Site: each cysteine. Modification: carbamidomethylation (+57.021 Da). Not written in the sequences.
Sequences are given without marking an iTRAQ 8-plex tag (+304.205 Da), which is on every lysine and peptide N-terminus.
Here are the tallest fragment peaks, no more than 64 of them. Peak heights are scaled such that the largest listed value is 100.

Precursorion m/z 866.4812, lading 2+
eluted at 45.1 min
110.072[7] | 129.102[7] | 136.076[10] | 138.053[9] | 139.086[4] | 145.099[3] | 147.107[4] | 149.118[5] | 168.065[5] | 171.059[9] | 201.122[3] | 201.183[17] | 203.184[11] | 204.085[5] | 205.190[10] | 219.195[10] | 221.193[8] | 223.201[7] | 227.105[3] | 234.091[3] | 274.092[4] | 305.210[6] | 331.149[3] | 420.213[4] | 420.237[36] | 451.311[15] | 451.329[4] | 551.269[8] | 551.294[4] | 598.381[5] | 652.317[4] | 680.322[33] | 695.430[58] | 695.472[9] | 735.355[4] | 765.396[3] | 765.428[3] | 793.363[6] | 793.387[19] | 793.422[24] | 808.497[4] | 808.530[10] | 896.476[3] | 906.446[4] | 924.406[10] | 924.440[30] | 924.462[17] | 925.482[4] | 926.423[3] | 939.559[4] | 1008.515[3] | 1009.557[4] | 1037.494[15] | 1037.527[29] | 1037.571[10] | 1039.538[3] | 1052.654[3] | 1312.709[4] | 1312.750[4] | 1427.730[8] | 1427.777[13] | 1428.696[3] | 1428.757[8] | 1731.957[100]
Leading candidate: DMELMLPFK
ID confidence: secure, 99%
Mods: only the fixed ones; Molecular formula: C65[13C]14H130N16[15N]2O20S2; Error: -4.7 ppm; Explained intensity: 54%; Protein match: Epoxide hydrolase N-terminal domain-containing protein (EPHX1, A0ABI7WRD4); Protein positions: 553-561; Measured neutral mass: 1730.948 Da
Assignments: 1731.957 = precursor | 695.430 = y3 | 420.237 = b1 | 680.322 = b3 | 924.440 = b5 | 1037.527 = b6 | 793.422 = b4 | 451.311 = y1 | 808.530 = y4 | 551.269 = b2 | 305.210 = whole tag | 598.381 = y2 | 652.317 = a3 | 1312.750 = y8 | 906.446 = b5-H2O | 939.559 = y5 | 1052.654 = y6

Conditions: Organism(s): Felis catus. Enzyme: trypsin. Source instrument: TripleTOF 5600.